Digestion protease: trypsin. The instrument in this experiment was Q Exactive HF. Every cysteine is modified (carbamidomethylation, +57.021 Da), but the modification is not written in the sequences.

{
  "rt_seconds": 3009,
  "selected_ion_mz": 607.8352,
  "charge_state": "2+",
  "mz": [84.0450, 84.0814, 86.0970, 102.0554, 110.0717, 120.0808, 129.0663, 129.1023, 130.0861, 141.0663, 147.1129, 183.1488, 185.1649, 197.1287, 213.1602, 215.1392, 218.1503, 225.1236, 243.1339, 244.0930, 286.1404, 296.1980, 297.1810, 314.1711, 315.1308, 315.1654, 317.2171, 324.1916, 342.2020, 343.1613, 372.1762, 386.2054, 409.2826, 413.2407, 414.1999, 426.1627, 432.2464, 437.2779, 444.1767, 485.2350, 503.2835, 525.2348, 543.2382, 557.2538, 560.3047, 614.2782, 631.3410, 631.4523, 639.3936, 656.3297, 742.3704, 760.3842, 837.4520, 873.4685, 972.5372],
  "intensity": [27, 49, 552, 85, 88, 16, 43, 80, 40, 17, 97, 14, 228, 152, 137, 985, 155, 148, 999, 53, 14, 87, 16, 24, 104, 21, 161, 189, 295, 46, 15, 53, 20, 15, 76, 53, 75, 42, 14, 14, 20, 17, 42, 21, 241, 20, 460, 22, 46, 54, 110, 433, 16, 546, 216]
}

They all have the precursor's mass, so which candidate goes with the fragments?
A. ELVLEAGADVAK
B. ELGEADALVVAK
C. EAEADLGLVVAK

Option A. Matched ions (b and y): 12 for A, 5 for B and 3 for C.

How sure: 0.99
Fragment ions:
147.11	y1
218.15	y2
317.22	y3
432.25	y4
503.28	y5
560.30	y6
631.34	y7
760.38	y8
873.47	y9
972.54	y10
243.13	b2
342.20	b3
129.10	y1-H2O
130.09	y1-NH3
742.37	y8-H2O
225.12	b2-H2O
324.19	b3-H2O
437.28	b4-H2O
102.06	a1
215.14	a2
129.07	internal AG
185.16	internal LV-CO
213.16	internal LV
244.09	internal GAD
286.14	internal ADV
314.17	internal LEA
315.13	internal AGAD
343.16	internal GADV
413.24	internal VLEA
84.05	E-H2O immonium
84.08	K-NH3 immonium
86.10	L/I immonium